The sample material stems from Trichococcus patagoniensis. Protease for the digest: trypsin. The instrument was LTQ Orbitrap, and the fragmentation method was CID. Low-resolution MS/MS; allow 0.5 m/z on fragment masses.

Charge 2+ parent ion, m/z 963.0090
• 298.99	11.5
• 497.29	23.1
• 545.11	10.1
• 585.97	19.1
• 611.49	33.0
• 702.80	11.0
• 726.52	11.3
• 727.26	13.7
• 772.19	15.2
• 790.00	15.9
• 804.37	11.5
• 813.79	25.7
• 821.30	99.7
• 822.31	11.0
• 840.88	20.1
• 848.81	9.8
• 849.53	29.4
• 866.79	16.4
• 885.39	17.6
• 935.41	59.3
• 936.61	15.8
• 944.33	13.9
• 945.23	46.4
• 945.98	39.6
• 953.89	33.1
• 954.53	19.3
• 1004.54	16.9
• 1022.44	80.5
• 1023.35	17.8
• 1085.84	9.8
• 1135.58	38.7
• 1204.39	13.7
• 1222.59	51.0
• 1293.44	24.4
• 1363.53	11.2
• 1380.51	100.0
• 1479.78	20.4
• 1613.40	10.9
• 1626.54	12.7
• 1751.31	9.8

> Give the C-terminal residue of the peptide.
Arginine [R].

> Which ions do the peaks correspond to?
497.29 is y4, 821.30 is y7 +PIN, 935.41 is y8 +N, 1022.44 is y9 +S, 1135.58 is y10 +L, 1222.59 is y11 +S, 1293.44 is y12 +A, 1380.51 is y13 +S, 1479.78 is y14 +V, 1626.54 is y15 +F, 813.79 is y15 2+, 849.53 is y16 2+ +A, 298.99 is b3 +NIA, 545.11 is b5 +FV, 804.37 is y7-NH3, 1004.54 is y9-H2O, 1363.53 is y13-NH3, 772.19 is b8-H2O, 885.39 is b9-H2O, 611.49 is y5 or y11 2+, 953.89 is precursor-H2O 2+, 822.31 is y7 M+1, 936.61 is y8 M+1, 1023.35 is y9 M+1

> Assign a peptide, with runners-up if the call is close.
NIAFVSASLSNPINGQHR - high

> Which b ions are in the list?
b3 and b5.